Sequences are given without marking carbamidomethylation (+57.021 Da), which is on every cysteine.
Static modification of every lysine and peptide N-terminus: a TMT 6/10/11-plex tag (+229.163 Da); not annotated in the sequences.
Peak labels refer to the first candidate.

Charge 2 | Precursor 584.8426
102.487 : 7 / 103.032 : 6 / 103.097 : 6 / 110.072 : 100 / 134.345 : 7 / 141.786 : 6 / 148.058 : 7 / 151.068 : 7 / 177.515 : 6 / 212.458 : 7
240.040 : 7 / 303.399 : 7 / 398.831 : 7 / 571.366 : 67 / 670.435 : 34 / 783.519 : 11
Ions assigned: 148.058 y1 | 571.366 b3 | 670.435 b4 | 783.519 b5 | 110.072 immonium H
Proposed sequence: LLDVIHTE - very likely
Elemental formula: C50[13C]4H90N11[15N]O16 | Source protein: Cyclin-dependent kinase 2 (CDK2, P24941) | Residues: 66-73 | Taxon: Homo sapiens | Observed mass: 1167.671 Da | Cleavage: one end was not made by the enzyme

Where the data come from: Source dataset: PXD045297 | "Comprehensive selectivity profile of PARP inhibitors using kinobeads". organism=Homo sapiens. Recorded for this sample: material: lysate mix of HEK293, K-562, HepG2 cells and placenta; method: kinobeads pull-down, TMT labelled. Proteins were digested with trypsin.